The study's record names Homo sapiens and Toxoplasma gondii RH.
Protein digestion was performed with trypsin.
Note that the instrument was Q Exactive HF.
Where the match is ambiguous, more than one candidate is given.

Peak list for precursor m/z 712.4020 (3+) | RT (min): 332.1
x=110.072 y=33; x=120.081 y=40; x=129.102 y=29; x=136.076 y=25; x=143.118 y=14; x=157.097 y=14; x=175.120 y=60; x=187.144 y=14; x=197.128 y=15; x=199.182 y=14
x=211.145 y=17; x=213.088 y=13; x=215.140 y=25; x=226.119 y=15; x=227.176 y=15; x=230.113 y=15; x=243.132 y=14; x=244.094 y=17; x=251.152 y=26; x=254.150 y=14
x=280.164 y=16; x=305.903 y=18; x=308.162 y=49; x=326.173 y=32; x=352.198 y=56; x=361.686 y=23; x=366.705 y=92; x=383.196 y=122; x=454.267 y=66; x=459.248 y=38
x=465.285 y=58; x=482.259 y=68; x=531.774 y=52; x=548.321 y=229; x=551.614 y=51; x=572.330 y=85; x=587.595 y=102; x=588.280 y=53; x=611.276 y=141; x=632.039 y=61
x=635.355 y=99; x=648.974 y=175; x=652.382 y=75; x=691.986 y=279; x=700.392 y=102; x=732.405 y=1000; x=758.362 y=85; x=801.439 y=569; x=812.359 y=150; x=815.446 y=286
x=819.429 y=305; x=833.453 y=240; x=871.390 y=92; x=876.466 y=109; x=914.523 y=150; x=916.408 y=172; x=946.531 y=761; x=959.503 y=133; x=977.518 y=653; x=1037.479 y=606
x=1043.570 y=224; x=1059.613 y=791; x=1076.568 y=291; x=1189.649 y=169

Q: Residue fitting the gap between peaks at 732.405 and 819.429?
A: The gap amounts to 87.024; the matching residue is serine (S) at residue mass 87.032.

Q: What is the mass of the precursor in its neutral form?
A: Neutral mass: 2134.184 Da; formula: (m/z − 1.00728) × 3.

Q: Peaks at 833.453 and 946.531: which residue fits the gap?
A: The step is 113.078; leucine or isoleucine (L/I) has residue mass 113.084 and matches it.

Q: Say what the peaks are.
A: 175.120 y1 +R, 548.321 y4 +PLY, 635.355 y5 +S, 732.405 y6 +P, 366.705 y6²⁺, 819.429 y7 +S, 977.518 y9 +GT, 1076.568 y10 +V, 1189.649 y11 +L, 213.088 b2 +[Gln->pyro-Glu]-QT, 326.173 b3 +L, 383.196 b4 +G, 482.259 b5 +V, 833.453 b8 +LTH, 946.531 b9 +L, 1059.613 b10 +L, 801.439 y7-H2O, 959.503 y9-H2O, 308.162 b3-H2O, 815.446 b8-H2O, 454.267 a5, 129.102 int. GV-CO, 157.097 int. GV, 187.144 int. TL-CO, 197.128 int. TL-H2O, 199.182 int. LL-CO, 211.145 int. PL, 215.140 int. TL, 227.176 int. LL, 352.198 int. LTH, 465.285 int. LTHL, 110.072 Imm-H, 136.076 Imm-Y

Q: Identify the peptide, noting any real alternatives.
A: [Gln->pyro-Glu]-QTLGVLTHLLVGTSPSPLYR (99%)
Probable second peptide in the scan: HLNRPTLDDSSEEEHAIEITTQEITQLFHR, 5+, precursor 712.76. Ions: 251.152 b2, 459.248 y3, 572.330 y4, 700.392 y5, 914.523 y7, 1043.570 y8